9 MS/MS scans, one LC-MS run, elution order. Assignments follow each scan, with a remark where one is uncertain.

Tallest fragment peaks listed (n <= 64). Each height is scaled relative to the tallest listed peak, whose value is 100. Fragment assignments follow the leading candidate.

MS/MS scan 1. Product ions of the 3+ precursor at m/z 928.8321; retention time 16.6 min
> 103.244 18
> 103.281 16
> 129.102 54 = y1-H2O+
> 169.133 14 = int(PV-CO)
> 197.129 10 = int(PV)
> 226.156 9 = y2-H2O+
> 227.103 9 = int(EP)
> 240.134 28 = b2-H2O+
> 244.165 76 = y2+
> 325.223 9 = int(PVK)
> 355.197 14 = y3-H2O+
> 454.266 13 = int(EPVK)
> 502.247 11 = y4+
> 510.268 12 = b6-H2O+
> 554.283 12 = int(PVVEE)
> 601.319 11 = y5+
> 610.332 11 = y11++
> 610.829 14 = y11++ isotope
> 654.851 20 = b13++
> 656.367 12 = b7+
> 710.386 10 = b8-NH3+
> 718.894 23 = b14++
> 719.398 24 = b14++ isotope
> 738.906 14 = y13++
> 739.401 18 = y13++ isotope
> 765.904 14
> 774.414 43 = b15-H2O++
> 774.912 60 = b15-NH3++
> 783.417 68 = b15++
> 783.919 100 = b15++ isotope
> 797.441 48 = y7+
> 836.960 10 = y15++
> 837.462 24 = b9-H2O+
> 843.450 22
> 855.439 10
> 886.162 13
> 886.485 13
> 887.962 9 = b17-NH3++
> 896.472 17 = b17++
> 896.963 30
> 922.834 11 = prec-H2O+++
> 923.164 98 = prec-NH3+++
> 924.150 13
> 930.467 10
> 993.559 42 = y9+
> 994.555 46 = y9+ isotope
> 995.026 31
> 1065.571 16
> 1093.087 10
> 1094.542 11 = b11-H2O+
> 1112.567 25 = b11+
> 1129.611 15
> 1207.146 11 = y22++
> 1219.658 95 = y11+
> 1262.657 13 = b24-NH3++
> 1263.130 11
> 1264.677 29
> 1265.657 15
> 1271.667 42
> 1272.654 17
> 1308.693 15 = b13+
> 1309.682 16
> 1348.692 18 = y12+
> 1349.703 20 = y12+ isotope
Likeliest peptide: EKGGGVKAQQEPVKEPEPVPVVEEPK [highly likely, 90%]
Modified residues: none
Chemical formula: C123H202N32O41
Precursor mass error: +1.4 ppm

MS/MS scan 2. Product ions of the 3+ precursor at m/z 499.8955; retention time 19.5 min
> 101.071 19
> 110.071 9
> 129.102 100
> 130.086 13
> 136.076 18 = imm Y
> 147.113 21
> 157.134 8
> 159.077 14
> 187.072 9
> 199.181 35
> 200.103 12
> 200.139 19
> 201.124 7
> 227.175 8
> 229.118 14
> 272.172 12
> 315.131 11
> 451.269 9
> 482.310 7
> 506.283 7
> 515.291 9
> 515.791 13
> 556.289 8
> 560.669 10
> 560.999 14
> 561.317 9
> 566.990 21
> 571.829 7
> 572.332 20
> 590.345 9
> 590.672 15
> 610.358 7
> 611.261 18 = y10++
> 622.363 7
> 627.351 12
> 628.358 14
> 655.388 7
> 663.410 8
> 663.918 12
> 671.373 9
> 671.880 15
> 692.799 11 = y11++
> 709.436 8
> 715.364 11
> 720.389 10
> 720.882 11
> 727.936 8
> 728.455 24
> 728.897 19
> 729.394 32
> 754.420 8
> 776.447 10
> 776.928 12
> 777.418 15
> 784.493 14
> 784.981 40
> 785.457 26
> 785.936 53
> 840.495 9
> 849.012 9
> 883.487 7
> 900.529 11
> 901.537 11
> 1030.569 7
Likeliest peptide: LYDWNRTDDSGR [about even, 60%]

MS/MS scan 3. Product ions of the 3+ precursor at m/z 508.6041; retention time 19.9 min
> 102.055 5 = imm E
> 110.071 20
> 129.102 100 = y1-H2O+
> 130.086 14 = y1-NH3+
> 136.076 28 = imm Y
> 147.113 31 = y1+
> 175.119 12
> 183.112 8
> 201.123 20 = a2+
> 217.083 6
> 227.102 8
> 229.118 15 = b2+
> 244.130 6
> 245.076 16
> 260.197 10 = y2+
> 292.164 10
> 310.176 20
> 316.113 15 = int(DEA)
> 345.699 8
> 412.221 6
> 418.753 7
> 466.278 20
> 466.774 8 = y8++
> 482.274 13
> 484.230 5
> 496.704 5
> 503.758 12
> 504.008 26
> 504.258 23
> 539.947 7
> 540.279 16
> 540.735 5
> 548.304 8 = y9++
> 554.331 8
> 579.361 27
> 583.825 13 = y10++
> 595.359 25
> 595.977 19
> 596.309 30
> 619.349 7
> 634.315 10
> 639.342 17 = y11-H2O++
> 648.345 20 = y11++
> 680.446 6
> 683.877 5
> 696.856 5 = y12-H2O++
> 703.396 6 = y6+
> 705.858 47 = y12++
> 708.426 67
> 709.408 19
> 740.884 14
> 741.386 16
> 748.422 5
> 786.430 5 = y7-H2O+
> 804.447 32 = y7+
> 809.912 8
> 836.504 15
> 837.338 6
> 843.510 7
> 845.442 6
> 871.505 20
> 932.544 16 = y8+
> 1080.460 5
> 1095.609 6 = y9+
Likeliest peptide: LDEAYKTENSLIK [almost certain, 99%]
Modified residues: none
Chemical formula: C67H110N16O24
Precursor mass error: +1.7 ppm
Another precursor seems to contribute: KDPAHDEESALKEIYKR, charge 4, m/z 508.01; its peaks: 175.12 y1+ | 244.13 b2+ | 412.22 b4+ | 466.28 y3+ | 579.36 y4+ | 836.50 y6+ | 1080.46 b10+

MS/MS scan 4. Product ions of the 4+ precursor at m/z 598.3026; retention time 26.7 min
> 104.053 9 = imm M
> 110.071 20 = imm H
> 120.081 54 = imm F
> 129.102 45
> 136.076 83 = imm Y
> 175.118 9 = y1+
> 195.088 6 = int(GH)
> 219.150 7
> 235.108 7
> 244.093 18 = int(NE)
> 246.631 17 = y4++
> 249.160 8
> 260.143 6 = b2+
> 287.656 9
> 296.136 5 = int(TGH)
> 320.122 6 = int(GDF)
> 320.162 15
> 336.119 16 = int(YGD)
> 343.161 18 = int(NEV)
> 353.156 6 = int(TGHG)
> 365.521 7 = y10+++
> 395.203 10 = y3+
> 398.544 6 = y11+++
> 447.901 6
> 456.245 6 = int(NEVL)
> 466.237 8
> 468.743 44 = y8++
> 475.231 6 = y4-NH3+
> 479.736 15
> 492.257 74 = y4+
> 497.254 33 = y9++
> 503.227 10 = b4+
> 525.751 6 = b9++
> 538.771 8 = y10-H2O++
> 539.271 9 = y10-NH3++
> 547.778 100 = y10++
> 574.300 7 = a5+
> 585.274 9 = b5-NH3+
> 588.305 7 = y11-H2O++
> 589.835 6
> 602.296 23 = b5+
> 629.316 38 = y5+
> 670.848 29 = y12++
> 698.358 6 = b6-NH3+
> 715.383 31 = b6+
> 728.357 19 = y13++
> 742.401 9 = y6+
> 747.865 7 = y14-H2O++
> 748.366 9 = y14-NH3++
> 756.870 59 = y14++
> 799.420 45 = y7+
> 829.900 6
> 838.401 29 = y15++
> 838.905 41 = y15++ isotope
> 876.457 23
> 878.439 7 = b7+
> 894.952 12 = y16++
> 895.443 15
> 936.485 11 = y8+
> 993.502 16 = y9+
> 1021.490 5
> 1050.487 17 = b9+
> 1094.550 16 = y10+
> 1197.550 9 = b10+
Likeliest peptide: MKNEVLYGDFVTGHGIHPGYR [highly likely, 90%]
Modified residues: none
Chemical formula: C108H160N30O30S
Precursor mass error: +7.3 ppm

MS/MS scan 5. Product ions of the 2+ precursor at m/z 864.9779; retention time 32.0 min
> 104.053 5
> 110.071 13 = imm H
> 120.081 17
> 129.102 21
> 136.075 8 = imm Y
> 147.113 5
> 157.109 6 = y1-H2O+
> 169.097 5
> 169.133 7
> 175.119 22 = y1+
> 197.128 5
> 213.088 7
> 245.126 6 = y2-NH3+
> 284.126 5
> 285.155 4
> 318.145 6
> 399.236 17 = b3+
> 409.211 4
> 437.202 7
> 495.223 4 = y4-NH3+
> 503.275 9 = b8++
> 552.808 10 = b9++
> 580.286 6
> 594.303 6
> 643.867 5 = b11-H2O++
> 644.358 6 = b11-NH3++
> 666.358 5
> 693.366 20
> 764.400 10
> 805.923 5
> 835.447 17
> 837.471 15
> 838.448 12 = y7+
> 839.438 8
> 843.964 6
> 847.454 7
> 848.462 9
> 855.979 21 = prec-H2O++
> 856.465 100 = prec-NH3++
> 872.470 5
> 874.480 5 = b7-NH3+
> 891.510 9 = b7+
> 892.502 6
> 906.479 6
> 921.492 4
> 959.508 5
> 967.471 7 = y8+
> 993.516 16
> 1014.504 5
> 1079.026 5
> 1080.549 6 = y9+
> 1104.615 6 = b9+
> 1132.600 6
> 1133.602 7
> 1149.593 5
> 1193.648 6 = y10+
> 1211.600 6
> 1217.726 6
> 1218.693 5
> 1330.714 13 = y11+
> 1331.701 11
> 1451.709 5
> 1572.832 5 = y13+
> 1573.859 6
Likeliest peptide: RLEHLIENVLSYSR [almost certain, 99%]
Modified residues: none
Chemical formula: C76H125N23O23
Precursor mass error: +5.4 ppm

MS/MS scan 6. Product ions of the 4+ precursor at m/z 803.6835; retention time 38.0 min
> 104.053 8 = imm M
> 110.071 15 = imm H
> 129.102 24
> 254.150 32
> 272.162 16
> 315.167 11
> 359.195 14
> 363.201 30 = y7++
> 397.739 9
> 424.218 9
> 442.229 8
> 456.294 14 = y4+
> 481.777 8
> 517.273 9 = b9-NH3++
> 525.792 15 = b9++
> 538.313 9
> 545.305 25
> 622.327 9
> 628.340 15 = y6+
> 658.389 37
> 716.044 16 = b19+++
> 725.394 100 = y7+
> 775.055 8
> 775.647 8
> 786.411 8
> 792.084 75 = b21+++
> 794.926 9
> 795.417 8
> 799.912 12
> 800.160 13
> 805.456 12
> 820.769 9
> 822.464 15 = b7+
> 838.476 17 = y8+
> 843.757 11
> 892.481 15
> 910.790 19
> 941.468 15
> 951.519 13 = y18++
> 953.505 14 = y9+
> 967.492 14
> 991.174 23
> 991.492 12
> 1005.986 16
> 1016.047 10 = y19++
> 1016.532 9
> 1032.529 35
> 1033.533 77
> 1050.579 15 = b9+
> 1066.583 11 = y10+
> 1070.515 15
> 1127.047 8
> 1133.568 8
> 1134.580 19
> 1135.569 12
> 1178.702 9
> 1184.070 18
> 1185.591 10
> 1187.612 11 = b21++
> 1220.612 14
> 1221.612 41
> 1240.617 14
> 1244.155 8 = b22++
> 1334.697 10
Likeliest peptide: MLRQPPVLDMEGGIKLTHELDIPGDLAPR [highly likely, 90%]
Modified residues: none
Chemical formula: C141H235N39O42S2
Precursor mass error: +4.8 ppm

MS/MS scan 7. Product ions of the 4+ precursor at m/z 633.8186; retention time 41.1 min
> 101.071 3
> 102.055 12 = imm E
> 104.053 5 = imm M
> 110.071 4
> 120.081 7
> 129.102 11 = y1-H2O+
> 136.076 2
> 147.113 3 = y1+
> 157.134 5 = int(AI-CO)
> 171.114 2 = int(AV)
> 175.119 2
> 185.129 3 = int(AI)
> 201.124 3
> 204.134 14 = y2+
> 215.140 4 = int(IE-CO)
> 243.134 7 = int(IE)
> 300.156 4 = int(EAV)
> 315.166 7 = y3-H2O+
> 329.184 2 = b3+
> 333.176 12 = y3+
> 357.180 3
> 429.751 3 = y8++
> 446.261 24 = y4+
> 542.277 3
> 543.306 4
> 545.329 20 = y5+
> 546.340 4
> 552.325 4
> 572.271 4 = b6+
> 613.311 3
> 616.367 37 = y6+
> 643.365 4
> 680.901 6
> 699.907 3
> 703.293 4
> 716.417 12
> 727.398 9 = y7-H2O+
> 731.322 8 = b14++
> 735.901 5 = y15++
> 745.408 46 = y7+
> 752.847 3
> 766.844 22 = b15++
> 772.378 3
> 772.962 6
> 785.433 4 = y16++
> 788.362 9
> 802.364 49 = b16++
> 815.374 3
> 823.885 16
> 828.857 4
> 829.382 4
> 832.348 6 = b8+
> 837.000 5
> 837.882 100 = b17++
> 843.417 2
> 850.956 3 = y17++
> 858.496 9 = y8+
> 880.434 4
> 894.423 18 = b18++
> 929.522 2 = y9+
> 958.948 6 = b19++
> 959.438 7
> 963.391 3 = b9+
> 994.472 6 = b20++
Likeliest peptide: KAEGEGMEMVGRGEAAAIEAVLEGK [almost certain, 99%]
Modified residues: none
Chemical formula: C105H178N30O38S2
Precursor mass error: +3.7 ppm

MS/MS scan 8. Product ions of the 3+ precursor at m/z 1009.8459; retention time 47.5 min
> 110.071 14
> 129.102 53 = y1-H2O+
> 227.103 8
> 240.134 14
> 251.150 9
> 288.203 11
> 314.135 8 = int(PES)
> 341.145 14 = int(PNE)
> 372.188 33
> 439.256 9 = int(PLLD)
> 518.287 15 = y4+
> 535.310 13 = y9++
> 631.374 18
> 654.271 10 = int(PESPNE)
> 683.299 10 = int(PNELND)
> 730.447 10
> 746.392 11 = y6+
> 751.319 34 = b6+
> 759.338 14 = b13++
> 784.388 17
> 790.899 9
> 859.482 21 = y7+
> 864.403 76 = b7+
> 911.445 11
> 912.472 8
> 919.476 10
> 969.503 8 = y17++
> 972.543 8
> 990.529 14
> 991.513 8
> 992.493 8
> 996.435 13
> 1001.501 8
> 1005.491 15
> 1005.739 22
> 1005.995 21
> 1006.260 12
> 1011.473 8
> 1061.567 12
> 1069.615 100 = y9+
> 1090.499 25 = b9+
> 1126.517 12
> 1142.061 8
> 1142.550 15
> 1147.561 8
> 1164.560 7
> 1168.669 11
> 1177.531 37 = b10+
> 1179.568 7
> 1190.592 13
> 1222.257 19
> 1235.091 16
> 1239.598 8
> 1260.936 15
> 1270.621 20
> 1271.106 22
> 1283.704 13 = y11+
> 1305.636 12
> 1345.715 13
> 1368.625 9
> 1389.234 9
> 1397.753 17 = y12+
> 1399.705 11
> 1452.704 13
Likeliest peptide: MYRGQDLPESPNELNDVPLLDILEEK [highly likely, 90%]
Modified residues: none
Chemical formula: C132H211N33O46S
Precursor mass error: +8.3 ppm

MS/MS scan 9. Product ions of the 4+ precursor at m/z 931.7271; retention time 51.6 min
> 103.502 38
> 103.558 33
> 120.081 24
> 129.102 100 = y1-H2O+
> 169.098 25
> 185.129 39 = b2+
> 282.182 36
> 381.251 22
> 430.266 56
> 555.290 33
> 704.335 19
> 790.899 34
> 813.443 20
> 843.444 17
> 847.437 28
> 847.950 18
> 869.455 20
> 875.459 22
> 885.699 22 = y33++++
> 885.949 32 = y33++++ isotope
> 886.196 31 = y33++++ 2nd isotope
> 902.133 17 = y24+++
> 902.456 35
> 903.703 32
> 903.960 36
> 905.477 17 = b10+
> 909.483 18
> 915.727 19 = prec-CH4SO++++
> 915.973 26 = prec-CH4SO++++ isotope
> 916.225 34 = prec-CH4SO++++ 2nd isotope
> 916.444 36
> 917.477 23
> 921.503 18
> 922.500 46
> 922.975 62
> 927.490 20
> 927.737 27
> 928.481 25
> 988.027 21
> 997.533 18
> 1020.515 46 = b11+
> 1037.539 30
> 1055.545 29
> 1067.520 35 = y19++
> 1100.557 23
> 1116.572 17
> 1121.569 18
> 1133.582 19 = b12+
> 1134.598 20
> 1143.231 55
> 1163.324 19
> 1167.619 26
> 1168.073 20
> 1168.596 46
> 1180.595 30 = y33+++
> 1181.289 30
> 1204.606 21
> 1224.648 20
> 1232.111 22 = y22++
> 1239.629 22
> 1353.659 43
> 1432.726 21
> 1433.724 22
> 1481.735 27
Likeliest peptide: IAIGADHAGVDLKETVAELLKAWGHEVTDM[+15.9949]GTMTK [less likely, 35%]; else IAIGADHAGVDLKETVAELLKAWGHEVTDMGTM[+15.9949]TK [less likely, 20%]

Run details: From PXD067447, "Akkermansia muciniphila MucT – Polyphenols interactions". Taxonomy: Akkermansia muciniphila ATCC BAA-835. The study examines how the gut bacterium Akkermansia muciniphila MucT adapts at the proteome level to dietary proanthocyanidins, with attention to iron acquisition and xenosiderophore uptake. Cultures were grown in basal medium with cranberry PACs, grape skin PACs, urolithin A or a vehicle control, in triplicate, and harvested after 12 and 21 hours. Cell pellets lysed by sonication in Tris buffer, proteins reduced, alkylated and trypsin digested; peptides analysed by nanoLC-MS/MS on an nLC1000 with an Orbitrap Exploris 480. The sample: strain: MucT (ATCC BAA-835); material: cells; medium: basal medium; treatment: vehicle control; time: 21 h. Proteolysis was carried out with trypsin. These are HCD spectra acquired on Orbitrap Exploris 480.